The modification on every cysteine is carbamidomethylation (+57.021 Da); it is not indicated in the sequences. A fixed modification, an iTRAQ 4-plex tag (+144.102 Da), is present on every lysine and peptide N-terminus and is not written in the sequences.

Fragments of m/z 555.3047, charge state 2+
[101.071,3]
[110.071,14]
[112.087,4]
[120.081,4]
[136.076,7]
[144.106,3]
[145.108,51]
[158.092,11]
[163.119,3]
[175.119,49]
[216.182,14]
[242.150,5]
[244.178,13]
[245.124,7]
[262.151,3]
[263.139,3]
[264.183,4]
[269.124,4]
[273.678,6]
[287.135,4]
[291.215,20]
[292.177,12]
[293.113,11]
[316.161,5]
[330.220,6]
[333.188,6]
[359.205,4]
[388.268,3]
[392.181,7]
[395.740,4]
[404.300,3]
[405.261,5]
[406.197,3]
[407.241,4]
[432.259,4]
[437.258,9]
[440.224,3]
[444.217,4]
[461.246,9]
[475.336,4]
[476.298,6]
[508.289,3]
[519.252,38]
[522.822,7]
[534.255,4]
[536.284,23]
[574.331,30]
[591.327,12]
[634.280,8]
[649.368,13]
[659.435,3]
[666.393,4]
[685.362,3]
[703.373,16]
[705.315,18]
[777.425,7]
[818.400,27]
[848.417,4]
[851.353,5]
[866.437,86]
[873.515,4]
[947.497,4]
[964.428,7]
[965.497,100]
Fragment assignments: y7 (866.437), whole tag (145.108), y1 (175.119), y5 (574.331), b3 (536.284), y6 (703.373), a1 (216.182), b4 (649.368), b1 (244.178), y1-NH3 (158.092), int. YE (293.113), y4 (461.246), immonium Y (136.076), b5 (777.425), y2-NH3 (245.124), y3 (333.188), y3-NH3 (316.161), int. LQ (242.150), int. QAS (287.135), int. QAS-H2O (269.124), int. YELQ (534.255), y4-NH3 (444.217), immonium R-NH3 (112.087), b2 (407.241), immonium Q (101.071), y2 (262.151), int. YEL (406.197), y6-H2O (685.362), a3 (508.289)
Hits:
- VYELQASR, very strong, 99%
Modified residues: only the fixed ones | Molecular formula: C46[13C]3H80N13[15N]O15 | Error: -4.5 ppm | Bond coverage: 7 of 7 | Protein: Eukaryotic translation initiation factor 3 subunit L (Eif3l, Q8QZY1) | Protein positions: 71-78 | Species: Mus musculus

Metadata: Sample source (organism): Mus musculus. Sample conditions: material: sperm; itraq mix: Cmtm4 knockout and wild type. Protease used: trypsin. MS/MS acquired on Q Exactive.